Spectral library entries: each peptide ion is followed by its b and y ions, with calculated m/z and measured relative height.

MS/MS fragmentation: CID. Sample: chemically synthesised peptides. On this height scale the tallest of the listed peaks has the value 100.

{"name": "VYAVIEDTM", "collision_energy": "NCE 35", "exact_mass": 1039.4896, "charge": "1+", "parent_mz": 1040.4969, "Mz": [334.176, 433.245, 546.329, 608.260, 675.371, 707.328, 778.365, 790.398, 891.446, 941.428], "y": [4, 13, 25, 17, 26, 10, 22, 38, 100, 2], "annotation": ["b3", "b4", "b5", "y5", "b6", "y6", "y7", "b7", "b8", "y8"]}

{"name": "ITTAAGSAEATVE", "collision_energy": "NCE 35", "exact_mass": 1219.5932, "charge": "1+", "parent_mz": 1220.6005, "Mz": [548.256, 602.314, 619.293, 673.352, 763.347, 802.394, 834.384, 873.431, 974.479, 1073.547], "y": [5, 2, 22, 8, 5, 18, 8, 25, 32, 100], "annotation": ["y5", "b7", "y6", "b8", "y8", "b9", "y9", "b10", "b11", "b12"]}

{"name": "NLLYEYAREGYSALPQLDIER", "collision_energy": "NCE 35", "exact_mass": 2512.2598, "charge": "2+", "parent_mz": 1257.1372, "Mz": [417.246, 504.282, 532.273, 633.324, 645.357, 730.346, 765.865, 773.415, 796.388, 822.407, 823.928, 859.447, 867.425, 870.468, 934.963, 940.979, 983.552, 1005.500, 1023.526, 1054.589, 1087.032, 1141.621, 1143.574, 1152.568, 1170.081, 1200.116, 1209.590, 1304.684, 1361.706, 1372.653, 1459.685, 1490.749, 1530.722, 1643.806, 1646.850, 1717.887, 1740.859, 1868.918, 1982.002], "y": [63, 2, 12, 2, 7, 1, 2, 3, 4, 3, 1, 9, 3, 100, 1, 95, 32, 7, 23, 24, 15, 32, 21, 38, 1, 6, 8, 15, 76, 14, 12, 38, 28, 94, 1, 3, 1, 9, 10], "annotation": ["y3", "b4", "y4", "b5", "y5", "b12(2+)", "b13(2+)", "y6", "b6", "b14(2+)", "y14(2+)", "y15(2+)", "b7", "y7", "b16(2+)", "y16(2+)", "y8", "y17(2+)", "b8", "y9", "y18(2+)", "y10", "y19(2+)", "b9", "b20(2+)", "y20(2+)", "b10", "y11", "y12", "b11", "b12", "y13", "b13", "b14", "y14", "y15", "b15", "b16", "b17"]}

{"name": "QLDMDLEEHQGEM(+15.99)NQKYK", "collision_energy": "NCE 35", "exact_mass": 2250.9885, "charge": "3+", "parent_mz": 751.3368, "Mz": [310.176, 414.208, 507.240, 556.240, 571.269, 603.244, 639.798, 680.373, 704.320, 713.301, 768.841, 825.383, 827.408, 882.896, 948.417, 956.451, 974.414, 1005.930, 1013.472, 1053.449, 1062.472, 1141.531], "y": [7, 4, 7, 4, 9, 2, 18, 2, 31, 2, 44, 96, 16, 82, 31, 11, 7, 100, 9, 9, 7, 2], "annotation": ["y2", "y6(2+)", "y8(2+)", "b9(2+)", "y9(2+)", "b5", "y10(2+)", "y5", "y11(2+)", "b12(2+)", "y12(2+)", "y13(2+)", "y6", "y14(2+)", "y15(2+)", "y7", "b8", "y16(2+)", "y8", "b17(2+)", "y17(2+)", "y9"]}